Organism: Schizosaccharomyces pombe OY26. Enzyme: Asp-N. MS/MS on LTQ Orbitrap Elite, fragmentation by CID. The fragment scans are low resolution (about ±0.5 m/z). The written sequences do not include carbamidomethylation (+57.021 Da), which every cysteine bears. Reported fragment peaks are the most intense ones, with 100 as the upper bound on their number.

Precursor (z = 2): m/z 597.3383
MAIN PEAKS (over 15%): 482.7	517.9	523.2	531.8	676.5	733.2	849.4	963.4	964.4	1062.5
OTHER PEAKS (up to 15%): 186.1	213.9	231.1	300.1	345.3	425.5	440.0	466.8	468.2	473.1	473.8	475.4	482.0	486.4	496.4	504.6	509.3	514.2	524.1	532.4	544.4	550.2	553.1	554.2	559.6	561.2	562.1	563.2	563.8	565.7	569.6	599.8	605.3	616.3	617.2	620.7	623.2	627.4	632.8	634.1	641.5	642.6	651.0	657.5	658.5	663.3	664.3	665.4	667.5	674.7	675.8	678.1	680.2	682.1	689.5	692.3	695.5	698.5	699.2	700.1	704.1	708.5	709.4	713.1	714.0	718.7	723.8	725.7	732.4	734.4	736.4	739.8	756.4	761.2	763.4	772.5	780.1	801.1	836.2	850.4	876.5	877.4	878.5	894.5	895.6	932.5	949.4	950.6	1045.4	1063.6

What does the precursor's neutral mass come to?
By the relation M = (m/z − 1.00728) × 2, M is 1192.662 Da.

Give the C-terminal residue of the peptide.
Leucine or isoleucine (L/I).

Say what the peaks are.
y2 = 231.1; b3 = 300.1; y3 = 345.3; b4-H2O = 468.2; y8++ = 504.6; b9++ = 531.8; b5-H2O = 605.3; b5 = 623.2; b6 = 736.4; b7 = 849.4; b7 iso1 = 850.4; y7-NH3 = 877.4; y7-NH3 iso1 = 878.5; y7 = 894.5; y7 iso1 = 895.6; b8 = 963.4; b8 iso1 = 964.4; b9 = 1062.5; b9 iso1 = 1063.6

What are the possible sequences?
{"DAIWHILNVI": 0.99}

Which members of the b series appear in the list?
b3, b5, b6, b7, b8 and b9.

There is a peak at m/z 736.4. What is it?
It is b6 at m/z 736.4: the first 6 residues (DAIWHI), charge 1+.